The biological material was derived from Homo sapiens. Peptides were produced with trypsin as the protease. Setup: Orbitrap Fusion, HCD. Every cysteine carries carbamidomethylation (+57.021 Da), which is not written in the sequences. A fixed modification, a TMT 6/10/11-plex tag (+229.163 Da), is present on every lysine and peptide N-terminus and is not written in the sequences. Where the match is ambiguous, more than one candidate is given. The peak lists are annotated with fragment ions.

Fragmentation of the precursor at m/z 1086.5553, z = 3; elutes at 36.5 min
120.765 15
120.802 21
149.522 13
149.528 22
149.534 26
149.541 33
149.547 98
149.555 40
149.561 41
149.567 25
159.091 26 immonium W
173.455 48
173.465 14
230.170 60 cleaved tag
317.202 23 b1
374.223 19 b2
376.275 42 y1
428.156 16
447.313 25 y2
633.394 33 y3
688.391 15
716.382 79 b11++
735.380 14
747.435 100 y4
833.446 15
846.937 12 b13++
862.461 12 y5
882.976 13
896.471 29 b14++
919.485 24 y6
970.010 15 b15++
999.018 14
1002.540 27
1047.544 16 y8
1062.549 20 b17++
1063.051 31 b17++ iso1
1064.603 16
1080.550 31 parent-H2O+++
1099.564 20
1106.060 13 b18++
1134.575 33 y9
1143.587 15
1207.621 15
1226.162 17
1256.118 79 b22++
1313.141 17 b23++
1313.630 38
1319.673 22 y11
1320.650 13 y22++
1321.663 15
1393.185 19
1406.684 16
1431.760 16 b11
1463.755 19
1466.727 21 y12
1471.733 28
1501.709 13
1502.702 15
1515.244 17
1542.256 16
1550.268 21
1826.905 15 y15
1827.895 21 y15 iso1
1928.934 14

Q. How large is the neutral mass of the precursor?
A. First m/z − 1.00728, then × 3: 3256.644 Da.

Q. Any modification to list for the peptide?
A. Yes. To be listed: deamidation on N22.

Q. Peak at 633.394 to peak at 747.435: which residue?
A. Gap of 114.041 observed, consistent with residue mass 114.043 for asparagine (N).

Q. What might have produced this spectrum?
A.
1. SGPFGQIFRPDNFVFGQSGAGN[+0.9840]NWAK (0.99)